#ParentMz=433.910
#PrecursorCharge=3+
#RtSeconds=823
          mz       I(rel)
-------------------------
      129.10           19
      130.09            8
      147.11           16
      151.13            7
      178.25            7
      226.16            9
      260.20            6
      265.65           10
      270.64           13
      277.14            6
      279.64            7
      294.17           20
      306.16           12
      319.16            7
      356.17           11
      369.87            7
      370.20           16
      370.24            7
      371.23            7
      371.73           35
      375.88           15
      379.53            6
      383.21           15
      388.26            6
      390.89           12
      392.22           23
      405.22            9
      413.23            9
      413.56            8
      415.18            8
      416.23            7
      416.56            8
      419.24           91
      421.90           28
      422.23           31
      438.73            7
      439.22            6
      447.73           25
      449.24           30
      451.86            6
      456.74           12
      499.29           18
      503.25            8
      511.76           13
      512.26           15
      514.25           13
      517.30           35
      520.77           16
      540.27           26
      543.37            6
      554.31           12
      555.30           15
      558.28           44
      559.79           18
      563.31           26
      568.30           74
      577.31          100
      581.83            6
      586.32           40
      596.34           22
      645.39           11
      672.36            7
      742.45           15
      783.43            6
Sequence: HRYTPKEQLK
Reliability: 99%
Mods: none
Monoisotopic mass: 1298.7095 Da
Cleavages seen: 8 of 9
Precursor neutral mass: 1298.708 Da
Order not shown by the fragments: Y3-T4
Assignments:
- 147.11: y1+
- 260.20: y2+
- 388.26: y3+
- 517.30: y4+
- 645.39: y5+
- 742.45: y6+
- 371.73: y6++
- 581.83: y9++
- 294.17: b2+
- 558.28: b4+
- 279.64: b4++
- 783.43: b6+
- 392.22: b6++
- 456.74: b7++
- 520.77: b8++
- 577.31: b9++
- 129.10: y1-H2O+
- 130.09: y1-NH3+
- 370.24: y3-H2O+
- 371.23: y3-NH3+
- 499.29: y4-H2O+
- 277.14: b2-NH3+
- 439.22: b3-H2O+
- 540.27: b4-H2O+
- 270.64: b4-H2O++
- 319.16: b5-H2O++
- 383.21: b6-H2O++
- 447.73: b7-H2O++
- 511.76: b8-H2O++
- 512.26: b8-NH3++
- 568.30: b9-H2O++
- 226.16: internal PK
- 596.34: internal PKEQL

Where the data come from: The sample was prepared from Homo sapiens. Recorded for this sample: material: CD34-enriched hematopoietic progenitor cells from mobilized blood; clinical group: benign (no hematological malignancy); extract: HLA class I peptides (W6/32 immunoaffinity); method: nano-LC-MS/MS, Orbitrap Fusion Lumos, CID, positive. Data were acquired on peptides that had not been treated with a protease. Fragmented using CID.